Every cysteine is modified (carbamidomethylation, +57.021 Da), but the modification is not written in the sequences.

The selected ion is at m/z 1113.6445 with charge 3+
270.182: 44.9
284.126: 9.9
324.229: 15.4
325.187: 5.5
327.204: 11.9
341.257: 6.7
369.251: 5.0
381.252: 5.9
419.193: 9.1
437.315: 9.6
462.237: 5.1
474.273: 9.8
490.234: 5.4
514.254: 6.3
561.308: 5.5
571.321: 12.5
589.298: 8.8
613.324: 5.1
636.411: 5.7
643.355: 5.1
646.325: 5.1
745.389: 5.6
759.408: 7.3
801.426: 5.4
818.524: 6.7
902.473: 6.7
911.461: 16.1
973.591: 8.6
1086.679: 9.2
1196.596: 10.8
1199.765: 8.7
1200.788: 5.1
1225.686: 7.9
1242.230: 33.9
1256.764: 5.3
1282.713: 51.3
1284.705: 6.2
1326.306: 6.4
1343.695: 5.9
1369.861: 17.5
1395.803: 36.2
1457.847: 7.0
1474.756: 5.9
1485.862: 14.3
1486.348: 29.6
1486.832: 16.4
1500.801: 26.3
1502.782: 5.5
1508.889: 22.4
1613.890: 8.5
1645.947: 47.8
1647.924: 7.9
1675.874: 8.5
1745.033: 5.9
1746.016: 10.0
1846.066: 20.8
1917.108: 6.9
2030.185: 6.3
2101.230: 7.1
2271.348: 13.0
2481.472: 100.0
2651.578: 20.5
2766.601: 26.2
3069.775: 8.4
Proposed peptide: VAVVGFDGLPIGLALATVHLIGIPLTGTSVNPAR [almost certain, 99%]
Theoretical neutral mass: 3337.9126 Da | Bond coverage: 19 of 33 | Protein's organism: Streptomyces rimosus
Peak identities: b(3) (270.182); internal LPI (324.229); internal AVVG (327.204); a(4) (341.257); b(4) (369.251); internal GLPI (381.252); internal VGFD (419.193); y(6) (643.355); b(8) (745.389); y(8) (801.426); y(9) (902.473); y(12) (1225.686); y(13) (1282.713); y(14) (1395.803); y(30)^2+ (1485.862); y(15) (1508.889); y(16) (1645.947); y(18) (1846.066); y(19) (1917.108); y(20) (2030.185); y(21) (2101.230); y(23) (2271.348); y(25) (2481.472); y(27) (2651.578); y(28) (2766.601); y(31) (3069.775)

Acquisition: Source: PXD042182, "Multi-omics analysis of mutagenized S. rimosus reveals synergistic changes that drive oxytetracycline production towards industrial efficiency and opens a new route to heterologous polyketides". Biological source: Streptomyces rimosus subsp. rimosus. The sample: material: cells. The peptides result from digestion with trypsin. For these measurements the instrument was Q Exactive HF. These are deconvoluted peaks, so an ion of higher charge, the precursor included, can appear at its 1+ m/z.